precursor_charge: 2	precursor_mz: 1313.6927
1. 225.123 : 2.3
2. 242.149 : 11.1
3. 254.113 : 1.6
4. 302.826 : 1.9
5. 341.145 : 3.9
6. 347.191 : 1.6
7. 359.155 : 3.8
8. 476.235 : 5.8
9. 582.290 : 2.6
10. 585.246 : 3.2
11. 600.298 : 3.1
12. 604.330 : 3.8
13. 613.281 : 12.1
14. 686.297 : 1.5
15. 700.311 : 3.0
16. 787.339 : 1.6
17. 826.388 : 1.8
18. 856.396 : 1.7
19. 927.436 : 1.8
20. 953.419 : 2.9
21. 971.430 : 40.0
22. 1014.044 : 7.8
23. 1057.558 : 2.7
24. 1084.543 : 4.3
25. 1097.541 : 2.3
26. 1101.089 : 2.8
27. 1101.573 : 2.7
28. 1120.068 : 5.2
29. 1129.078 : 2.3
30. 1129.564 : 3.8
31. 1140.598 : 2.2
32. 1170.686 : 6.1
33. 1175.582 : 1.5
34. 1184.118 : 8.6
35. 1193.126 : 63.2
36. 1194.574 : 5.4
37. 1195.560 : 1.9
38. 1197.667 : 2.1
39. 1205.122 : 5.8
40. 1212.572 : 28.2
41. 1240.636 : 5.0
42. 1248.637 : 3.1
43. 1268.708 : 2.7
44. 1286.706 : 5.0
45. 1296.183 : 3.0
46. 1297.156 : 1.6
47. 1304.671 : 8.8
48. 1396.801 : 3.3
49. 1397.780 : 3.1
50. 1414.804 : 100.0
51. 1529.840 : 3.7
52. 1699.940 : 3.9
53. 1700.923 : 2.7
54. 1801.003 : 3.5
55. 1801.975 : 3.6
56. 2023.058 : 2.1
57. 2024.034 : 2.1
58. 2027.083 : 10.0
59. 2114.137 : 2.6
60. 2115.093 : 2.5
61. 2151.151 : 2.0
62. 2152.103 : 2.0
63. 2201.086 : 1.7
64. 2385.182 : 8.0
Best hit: LQPSSSPETGLDPFPSRILKEEAK
Confidence: 0.99
Mods: none | Chemical formula: C116H188N30O39 | Monoisotopic mass: 2625.3650 Da | Matched intensity: 74% | Neutral mass: 2625.371 Da | Order not shown by the fragments: L1-Q2, P3-S4, P7-E8, G10-L11, P13-F14, P15-L19
Interpreted peaks: y3 347.19 | y4 476.24 | y5 604.33 | y10 1170.69 | y12 1414.80 | y13 1529.84 | y15 1699.94 | y16 1801.00 | y18 2027.08 | y18^2+ 1014.04 | y19 2114.14 | y19^2+ 1057.56 | y20^2+ 1101.09 | y22^2+ 1193.13 | b2 242.15 | b6 600.30 | b8 826.39 | b9 927.44 | b11 1097.54 | b12 1212.57 | b19 2023.06 | b20 2151.15 | b21^2+ 1140.60 | b22^2+ 1205.12 | b23^2+ 1240.64 | y12-18 1396.80 | y12-17 1397.78 | y22-18^2+ 1184.12 | y23-17^2+ 1248.64 | b2-17 225.12 | b6-18 582.29 | b12-18 1194.57 | b12-17 1195.56 | precursor-18^2+ 1304.67 | internal-PSSS 359.16 | internal-PETGLD 613.28

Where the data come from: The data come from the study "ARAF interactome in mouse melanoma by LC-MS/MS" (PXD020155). Source species: Mus musculus. The sample: strain: NRAS-mutated mouse melanoma cells; material: cultured melanoma cells; medium: HAM F-12 with 10% fetal bovine serum; extract: anti-ARAF immunoprecipitation, on-bead tryptic digest. The protein sample was treated with trypsin for digestion. These are HCD spectra acquired on Q Exactive HF-X.